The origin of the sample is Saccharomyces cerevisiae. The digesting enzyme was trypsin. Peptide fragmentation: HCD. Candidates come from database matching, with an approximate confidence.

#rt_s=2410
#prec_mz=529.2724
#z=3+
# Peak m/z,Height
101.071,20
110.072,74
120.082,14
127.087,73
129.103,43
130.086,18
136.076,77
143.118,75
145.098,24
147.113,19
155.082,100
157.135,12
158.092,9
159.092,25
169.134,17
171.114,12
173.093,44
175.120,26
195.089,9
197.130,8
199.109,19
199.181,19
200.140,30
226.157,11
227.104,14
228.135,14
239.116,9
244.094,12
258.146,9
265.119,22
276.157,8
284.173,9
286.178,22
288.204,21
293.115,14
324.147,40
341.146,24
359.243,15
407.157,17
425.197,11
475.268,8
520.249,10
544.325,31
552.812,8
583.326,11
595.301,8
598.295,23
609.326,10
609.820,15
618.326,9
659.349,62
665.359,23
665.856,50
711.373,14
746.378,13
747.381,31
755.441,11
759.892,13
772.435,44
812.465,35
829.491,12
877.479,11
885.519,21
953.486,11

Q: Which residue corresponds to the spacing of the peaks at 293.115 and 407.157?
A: Taking the difference yields 114.042, in agreement with asparagine (N), residue mass 114.043.

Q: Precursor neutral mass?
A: The expression (m/z − 1.00728) × 3 evaluates to 1584.795 Da.

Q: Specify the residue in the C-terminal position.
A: That is lysine (K).

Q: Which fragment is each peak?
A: 147.113 y1, 284.173 y2, 598.295 y5, 711.373 y6, 953.486 y8, 293.115 b2, 407.157 b3, 520.249 b4, 747.381 b6, 129.103 y1-H2O, 130.086 y1-NH3, 265.119 a2, 101.071 Q immonium, 110.072 H immonium, 136.076 Y immonium

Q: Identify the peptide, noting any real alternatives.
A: YENIINQIDAQHK
How sure: 99%

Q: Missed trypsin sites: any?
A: Zero.